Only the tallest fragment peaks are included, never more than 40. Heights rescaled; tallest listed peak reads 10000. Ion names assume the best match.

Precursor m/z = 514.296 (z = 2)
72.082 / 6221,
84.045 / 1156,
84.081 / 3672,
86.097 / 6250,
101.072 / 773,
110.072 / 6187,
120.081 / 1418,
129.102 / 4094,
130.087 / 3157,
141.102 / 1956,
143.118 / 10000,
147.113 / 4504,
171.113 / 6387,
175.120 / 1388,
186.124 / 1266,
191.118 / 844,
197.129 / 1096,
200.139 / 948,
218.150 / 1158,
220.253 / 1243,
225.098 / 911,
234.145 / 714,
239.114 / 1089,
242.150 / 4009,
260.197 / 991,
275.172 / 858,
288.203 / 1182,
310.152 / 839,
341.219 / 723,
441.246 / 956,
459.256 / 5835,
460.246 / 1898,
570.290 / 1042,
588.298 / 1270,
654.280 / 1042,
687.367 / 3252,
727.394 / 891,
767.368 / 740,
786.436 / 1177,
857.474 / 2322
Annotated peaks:
  147.113 y1
  459.256 y4
  588.298 y5
  687.367 y6
  786.436 y7
  857.474 y8
  171.113 b2
  242.150 b3
  341.219 b4
  129.102 y1-H2O
  130.087 y1-NH3
  441.246 y4-H2O
  570.290 y5-H2O
  143.118 a2
  72.082 imm(V)
  84.045 imm(E-H2O)
  84.081 imm(K-NH3)
First choice: AVAVVEPTNK (prob. 90%)
Molecular formula: C45H78N12O15 | Calculated mass: 1026.5710 Da | Share of listed intensity explained: 63% | Cleavages seen: 6 of 9 | Species: Drosophila melanogaster

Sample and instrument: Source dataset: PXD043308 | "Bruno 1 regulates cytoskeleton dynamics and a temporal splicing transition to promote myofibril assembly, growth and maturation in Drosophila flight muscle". The origin of the sample is Drosophila melanogaster. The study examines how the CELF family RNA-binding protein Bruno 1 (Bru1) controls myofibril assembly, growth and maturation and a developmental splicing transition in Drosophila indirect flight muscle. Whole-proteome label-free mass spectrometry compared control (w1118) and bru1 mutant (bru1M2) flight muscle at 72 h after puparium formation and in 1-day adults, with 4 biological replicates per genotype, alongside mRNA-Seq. The sample: material: flight muscle. Proteins were digested with trypsin. MS2 spectra: HCD, acquired on Q Exactive HF.